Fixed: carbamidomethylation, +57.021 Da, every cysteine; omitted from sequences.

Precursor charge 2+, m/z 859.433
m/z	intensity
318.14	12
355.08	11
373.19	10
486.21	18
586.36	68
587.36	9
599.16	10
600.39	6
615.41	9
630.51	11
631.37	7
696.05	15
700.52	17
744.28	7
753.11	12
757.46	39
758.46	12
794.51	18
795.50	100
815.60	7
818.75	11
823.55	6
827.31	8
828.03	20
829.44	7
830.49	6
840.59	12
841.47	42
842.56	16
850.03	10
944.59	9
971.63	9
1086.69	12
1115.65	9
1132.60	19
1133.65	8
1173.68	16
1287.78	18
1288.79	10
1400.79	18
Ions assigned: 586.36 = y5, 700.52 = y6, 757.46 = y7, 971.63 = y9, 486.21 = y9++, 1086.69 = y10, 1173.68 = y11, 1287.78 = y12, 1400.79 = y13, 318.14 = b3, 1132.60 = b11, 615.41 = b6-NH3, 944.59 = b9-NH3, 1115.65 = b11-NH3, 587.36 = y5 M+1, 758.46 = y7 M+1, 1133.65 = b11 M+1, 1288.79 = y12 M+1
Ranked matches:
1) M[Oxidation]GILNSDTLGNPTNVR (very high, 99%)
Modifications: oxidation on M1
Calculated mass: 1716.8465 Da
Cleavages seen: 8 of 15
Taxon: Homo sapiens
Neutral mass: 1716.851 Da
Residues the ladder does not order: M1-I3, T8-L9, P12-R16

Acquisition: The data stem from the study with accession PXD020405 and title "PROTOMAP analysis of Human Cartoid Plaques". The material is from Homo sapiens. The proteins underwent trypsin digestion. Precursors were fragmented using CID. Fragment m/z values are accurate only to about 0.5.